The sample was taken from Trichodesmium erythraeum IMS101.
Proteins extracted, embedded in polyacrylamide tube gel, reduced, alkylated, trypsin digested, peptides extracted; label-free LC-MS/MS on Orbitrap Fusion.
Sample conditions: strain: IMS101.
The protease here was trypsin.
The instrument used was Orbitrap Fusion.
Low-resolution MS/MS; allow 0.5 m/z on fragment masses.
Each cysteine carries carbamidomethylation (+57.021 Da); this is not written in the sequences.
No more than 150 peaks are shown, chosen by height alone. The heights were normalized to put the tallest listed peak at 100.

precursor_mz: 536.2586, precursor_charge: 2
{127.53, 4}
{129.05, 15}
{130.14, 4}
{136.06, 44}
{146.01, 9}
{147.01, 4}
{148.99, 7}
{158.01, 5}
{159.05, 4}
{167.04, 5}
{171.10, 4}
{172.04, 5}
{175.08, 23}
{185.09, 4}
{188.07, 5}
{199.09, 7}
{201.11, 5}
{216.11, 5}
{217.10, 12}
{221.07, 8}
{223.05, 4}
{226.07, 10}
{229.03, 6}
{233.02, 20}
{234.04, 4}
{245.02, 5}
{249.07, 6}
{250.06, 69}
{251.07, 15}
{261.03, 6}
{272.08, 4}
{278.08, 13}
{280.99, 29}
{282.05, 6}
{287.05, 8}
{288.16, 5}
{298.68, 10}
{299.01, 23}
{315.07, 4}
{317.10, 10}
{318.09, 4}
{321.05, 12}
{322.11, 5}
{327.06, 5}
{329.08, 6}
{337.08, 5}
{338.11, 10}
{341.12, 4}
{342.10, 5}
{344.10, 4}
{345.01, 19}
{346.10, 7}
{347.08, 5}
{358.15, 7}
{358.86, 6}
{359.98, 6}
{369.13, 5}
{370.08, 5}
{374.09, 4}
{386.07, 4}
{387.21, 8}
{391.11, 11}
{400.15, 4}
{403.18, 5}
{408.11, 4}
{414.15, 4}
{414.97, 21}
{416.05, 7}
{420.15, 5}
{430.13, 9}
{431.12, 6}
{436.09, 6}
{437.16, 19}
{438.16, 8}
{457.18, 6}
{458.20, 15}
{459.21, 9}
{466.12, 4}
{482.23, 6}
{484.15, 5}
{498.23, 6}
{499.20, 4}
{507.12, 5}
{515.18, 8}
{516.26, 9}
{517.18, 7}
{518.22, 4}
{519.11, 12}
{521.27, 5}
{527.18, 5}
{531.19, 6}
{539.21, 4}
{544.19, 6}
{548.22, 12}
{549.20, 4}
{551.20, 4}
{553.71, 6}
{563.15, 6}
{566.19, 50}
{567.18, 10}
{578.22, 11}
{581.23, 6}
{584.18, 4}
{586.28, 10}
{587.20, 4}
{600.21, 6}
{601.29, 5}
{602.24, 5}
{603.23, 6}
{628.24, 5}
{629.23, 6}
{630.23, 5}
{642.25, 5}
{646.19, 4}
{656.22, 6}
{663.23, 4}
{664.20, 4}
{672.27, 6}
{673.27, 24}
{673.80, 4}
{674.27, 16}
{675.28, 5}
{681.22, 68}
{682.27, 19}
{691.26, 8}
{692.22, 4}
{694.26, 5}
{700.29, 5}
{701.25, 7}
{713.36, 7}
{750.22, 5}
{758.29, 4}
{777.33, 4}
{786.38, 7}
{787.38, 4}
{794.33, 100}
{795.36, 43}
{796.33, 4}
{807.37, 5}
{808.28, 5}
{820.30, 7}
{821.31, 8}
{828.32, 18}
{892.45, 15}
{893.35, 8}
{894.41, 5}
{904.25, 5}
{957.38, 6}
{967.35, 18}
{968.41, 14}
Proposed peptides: {"NYLDEVYR": 0.99}
Modifications: none
Theoretical neutral mass: 1070.5033 Da
Error: -0.6 ppm
Matched intensity: 36%
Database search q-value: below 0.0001
From protein: Methyltransferase type 11 (Tery_1479, Q115Q6)
Position in protein: 1169-1176
Order taken from the database: none
Peak annotations:
* 136.06 = immonium Y
* 175.08 = y1
* 250.06 = a2
* 261.03 = b2-NH3
* 278.08 = b2
* 321.05 = y2-NH3
* 338.11 = y2
* 374.09 = b3-NH3
* 391.11 = b3
* 437.16 = y3
* 548.22 = y4-H2O
* 566.19 = y4
* 567.18 = y4 iso1
* 663.23 = y5-H2O
* 681.22 = y5
* 682.27 = y5 iso1
* 777.33 = y6-NH3
* 794.33 = y6
* 795.36 = y6 iso1
* 957.38 = y7